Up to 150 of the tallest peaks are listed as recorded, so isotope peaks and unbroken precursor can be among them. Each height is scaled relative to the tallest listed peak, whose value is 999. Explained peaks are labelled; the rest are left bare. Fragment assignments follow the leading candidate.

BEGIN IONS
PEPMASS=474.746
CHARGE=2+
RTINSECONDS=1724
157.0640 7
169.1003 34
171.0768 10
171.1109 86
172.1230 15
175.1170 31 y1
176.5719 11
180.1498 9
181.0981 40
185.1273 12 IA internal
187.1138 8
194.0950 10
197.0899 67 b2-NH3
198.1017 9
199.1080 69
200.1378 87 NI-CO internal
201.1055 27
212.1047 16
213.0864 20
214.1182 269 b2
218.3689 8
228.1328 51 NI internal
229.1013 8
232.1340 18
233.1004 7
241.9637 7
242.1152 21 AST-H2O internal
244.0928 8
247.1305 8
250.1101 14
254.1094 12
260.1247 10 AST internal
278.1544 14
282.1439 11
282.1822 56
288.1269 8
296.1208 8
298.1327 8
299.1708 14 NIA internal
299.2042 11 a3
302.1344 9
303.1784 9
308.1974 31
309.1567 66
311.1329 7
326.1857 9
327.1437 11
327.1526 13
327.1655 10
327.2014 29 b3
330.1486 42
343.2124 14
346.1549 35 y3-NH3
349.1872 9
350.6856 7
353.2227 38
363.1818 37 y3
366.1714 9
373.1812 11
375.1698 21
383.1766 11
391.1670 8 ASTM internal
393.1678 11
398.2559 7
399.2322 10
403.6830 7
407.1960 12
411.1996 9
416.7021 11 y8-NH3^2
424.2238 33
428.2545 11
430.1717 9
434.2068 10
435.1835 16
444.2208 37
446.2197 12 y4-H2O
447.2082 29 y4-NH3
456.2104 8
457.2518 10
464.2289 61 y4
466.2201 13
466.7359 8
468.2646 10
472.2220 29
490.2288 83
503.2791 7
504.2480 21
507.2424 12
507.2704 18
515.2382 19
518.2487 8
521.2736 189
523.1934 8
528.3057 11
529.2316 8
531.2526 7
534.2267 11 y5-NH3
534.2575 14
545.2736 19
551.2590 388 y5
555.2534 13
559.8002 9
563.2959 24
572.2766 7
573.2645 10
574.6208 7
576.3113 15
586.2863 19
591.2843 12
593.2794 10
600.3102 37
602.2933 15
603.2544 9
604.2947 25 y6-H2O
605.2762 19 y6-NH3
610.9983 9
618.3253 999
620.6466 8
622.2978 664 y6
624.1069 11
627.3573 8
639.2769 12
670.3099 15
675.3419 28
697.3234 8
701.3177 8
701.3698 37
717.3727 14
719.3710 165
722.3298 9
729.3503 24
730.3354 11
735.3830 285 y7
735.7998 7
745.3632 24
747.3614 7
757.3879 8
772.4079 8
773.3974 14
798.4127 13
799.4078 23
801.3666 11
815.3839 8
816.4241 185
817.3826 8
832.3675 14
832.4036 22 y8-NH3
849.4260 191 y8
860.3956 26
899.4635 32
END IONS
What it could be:
* VNIASTMGR, probability 0.99
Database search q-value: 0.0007; From protein: Retinol dehydrogenase 7 (Rdh7, P55006); Observed mass: 947.477 Da; Peptide ends: one end was not made by the enzyme; Residues the ladder does not order: M7-G8

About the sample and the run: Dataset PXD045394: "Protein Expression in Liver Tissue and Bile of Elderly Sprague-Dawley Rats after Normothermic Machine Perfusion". The sample was sourced from Rattus norvegicus. The study asks how donor age affects liver graft quality during normothermic ex vivo machine perfusion. Livers from 3- and 12-month-old rats were either perfused for 6 hours at 37 °C or kept in static cold storage as reference (6 per group). Liver tissue and bile after perfusion were analysed by label-free proteomics. Experimental condition: strain: Sprague-Dawley; material: liver tissue. The proteins underwent trypsin digestion. Source instrument: impact II.